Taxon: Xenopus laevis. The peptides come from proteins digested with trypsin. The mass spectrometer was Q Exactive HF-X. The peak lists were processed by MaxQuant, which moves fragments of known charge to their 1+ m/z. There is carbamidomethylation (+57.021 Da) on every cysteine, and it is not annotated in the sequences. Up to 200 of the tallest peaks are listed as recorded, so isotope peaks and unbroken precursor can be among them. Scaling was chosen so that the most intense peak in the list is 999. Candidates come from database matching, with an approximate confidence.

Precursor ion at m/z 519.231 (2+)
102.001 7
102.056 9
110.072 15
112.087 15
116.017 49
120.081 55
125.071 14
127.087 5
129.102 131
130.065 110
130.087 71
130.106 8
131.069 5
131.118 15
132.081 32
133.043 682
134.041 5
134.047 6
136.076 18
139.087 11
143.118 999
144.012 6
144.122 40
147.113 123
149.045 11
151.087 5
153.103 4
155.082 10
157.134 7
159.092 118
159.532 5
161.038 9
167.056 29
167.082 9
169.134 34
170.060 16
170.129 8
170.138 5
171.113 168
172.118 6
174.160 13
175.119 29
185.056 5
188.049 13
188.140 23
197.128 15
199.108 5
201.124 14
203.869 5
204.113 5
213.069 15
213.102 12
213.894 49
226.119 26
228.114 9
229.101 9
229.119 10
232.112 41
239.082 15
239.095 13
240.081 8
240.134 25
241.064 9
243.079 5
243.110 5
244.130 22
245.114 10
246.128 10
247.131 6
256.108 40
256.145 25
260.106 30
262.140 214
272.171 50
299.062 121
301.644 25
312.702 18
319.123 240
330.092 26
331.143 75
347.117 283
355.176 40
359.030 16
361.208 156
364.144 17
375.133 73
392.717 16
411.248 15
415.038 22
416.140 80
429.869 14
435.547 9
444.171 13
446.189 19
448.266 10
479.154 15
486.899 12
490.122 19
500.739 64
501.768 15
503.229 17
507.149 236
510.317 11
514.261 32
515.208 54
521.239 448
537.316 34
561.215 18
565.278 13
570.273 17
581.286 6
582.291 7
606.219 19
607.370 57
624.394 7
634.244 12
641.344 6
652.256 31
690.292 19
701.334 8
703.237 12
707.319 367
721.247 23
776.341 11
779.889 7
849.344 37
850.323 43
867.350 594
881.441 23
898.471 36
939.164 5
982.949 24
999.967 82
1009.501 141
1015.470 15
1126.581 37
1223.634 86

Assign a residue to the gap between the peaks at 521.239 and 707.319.
The two peaks differ by 186.080; this matches tryptophan (W), residue mass 186.079.

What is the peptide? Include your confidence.
GLCWCVDK
Assignment confidence: 99%
Competing matches: n/a

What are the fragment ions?
y1-H2O (129.102), y1-NH3 (130.087), y1-H2O 13C (130.106), C(cam) immonium (133.043), C(cam) immonium 13C (134.047), a2 (143.118), a2 13C (144.122), y1 (147.113), b2-H2O (153.103), W immonium (159.092), b2 (171.113), b2 13C (172.118), internal CV-CO (232.112), y2-H2O (244.130), y2-NH3 (245.114), internal CV (260.106), y2 (262.140), internal CW-CO (319.123), b3 (331.143), internal CW (347.117), y3 (361.208), internal CVD (375.133), internal WCV (446.189), y4-H2O (503.229), internal CWC (507.149), y4 (521.239), internal WCVD (561.215), internal CWCV (606.219), y5-NH3 (690.292), y5 (707.319), y6-H2O (849.344), y6-NH3 (850.323), y6 (867.350)

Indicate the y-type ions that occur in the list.
y1, y2, y3, y4, y5 and y6.

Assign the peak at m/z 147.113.
The peak at m/z 147.113 is assigned to y1, which represents the last residue (K), charge 1+.

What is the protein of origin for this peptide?
Insulin-like growth factor-binding protein 5 (igfbp5, Q90WV8), residues 232 to 239; number of other genes with the same peptide: 1.